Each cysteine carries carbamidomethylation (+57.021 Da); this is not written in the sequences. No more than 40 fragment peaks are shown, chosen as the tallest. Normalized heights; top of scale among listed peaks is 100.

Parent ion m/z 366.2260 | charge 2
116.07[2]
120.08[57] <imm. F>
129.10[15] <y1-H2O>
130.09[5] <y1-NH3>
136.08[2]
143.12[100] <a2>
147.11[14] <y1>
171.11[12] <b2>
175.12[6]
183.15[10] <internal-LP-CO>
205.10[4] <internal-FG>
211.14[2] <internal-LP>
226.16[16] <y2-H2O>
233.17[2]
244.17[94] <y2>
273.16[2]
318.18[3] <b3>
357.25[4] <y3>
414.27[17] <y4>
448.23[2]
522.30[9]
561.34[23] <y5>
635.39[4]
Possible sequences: {"GLFGLPK": 0.99}
Molecular formula: C36H58N8O8
Calculated monoisotopic mass: 730.4378 Da
Precursor neutral mass: 730.437 Da
Stretches of unproven order: G1-L2

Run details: Cleaved with trypsin. The measurements were made on Q Exactive.